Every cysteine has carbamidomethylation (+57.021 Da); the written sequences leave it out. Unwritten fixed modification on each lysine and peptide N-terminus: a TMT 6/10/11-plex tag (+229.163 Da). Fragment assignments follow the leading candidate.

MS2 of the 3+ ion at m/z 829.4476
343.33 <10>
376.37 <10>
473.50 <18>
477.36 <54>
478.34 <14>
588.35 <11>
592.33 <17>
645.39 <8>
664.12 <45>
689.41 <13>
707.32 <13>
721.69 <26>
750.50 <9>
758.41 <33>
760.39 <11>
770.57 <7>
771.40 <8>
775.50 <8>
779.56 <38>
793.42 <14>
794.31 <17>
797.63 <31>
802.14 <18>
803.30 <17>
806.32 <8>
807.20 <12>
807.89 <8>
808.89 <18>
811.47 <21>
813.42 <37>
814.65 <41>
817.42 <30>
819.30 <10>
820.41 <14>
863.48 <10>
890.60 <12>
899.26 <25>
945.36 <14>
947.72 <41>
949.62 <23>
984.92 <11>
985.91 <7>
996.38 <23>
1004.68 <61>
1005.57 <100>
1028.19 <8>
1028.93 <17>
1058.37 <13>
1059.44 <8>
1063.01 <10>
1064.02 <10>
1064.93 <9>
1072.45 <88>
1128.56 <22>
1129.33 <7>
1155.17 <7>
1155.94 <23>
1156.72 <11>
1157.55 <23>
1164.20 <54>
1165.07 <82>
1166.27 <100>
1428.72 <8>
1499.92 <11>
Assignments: {"b17++": 1005.57, "y18++": 1072.45, "y2": 477.36, "b16++": 947.72, "b8++": 473.50, "y3": 592.33, "y17++": 1028.93, "b8": 945.36, "y2 isotope": 478.34, "y4": 707.32, "y12++": 807.20, "b15++ or y14-H2O++": 890.60, "b6": 760.39, "b4": 588.35, "b1": 343.33, "y1": 376.37, "y5": 863.48, "y11++": 771.40, "y10": 1428.72}
Proposed sequence: LSSATANALYSSN[Deamidated]LRDDTK
Estimated probability: 45%
Other candidates: LSSATANALYSSNLRDDTK via the M+1 peak, 40%
From protein: Protein FAM83H (FAM83H, Q6ZRV2); Residues: 1023-1041

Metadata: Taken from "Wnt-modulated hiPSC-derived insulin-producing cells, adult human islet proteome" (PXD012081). Organism of origin: Homo sapiens. Recorded for this sample: run type: fraction series; material: hiPSC-derived pancreatic endocrine cells and adult pancreatic islets (mixed in TMT pool); extract: basic pH reversed-phase peptide fraction. Cleavage enzyme: trypsin. Peptides were fragmented with CID and the spectra were recorded on Orbitrap Fusion. Low-resolution MS/MS; allow 0.5 m/z on fragment masses.